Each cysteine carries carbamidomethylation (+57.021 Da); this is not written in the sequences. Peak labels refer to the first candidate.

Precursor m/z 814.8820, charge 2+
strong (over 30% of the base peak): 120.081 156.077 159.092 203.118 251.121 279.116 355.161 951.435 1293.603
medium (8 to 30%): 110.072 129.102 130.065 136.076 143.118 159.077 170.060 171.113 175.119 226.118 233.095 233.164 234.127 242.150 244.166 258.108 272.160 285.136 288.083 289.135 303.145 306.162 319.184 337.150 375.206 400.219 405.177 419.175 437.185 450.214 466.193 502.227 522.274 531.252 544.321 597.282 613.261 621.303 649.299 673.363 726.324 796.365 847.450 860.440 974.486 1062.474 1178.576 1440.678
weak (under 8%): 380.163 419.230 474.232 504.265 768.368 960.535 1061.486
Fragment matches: 156.077 -> y1+ +H | 303.145 -> y2+ +F | 450.214 -> y3+ +F | 597.282 -> y4+ +F | 726.324 -> y5+ +E | 951.435 -> y7+ +PQ | 279.116 -> b2+ +FM | 380.163 -> b3+ +T | 437.185 -> b4+ +G | 285.136 -> y2-H2O+ | 1061.486 -> y8-H2O+ | 1062.474 -> y8-NH3+ | 419.175 -> b4-H2O+ | 251.121 -> a2+ | 143.118 -> GI-CO internal | 159.077 -> TG internal | 171.113 -> GI internal | 226.118 -> QP internal | 233.095 -> MT internal | 242.150 -> IQ internal | 258.108 -> QE internal | 272.160 -> TGI internal | 337.150 -> PQE-H2O internal | 355.161 -> PQE internal | 400.219 -> TGIQ internal | 405.177 -> QEF internal | 502.227 -> PQEF internal | 649.299 -> PQEFF internal | 796.365 -> PQEFFF internal | 110.072 -> imm(H) | 120.081 -> imm(F)
Best hit: FMTGIQPQEFFFH
ID confidence: 0.99
Modified residues: none; Molecular formula: C79H105N17O19S; Precursor mass error: +0.1 ppm; Share of listed intensity explained: 59%; Cleavages seen: 9 of 12; Observed mass: 1627.749 Da; Termini: one end was not made by the enzyme

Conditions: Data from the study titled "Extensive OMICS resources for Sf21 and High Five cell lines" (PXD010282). Species listed for the study: Spodoptera frugiperda and Trichoplusia ni. Sample conditions: strain: Sf21; material: cells; extract: tryptic peptides, high pH reversed-phase prefractionated; method: MaxQuant Andromeda peak list, HCD FTMS. Protease for the digest: trypsin. The peak lists were processed by MaxQuant, which moves fragments of known charge to their 1+ m/z.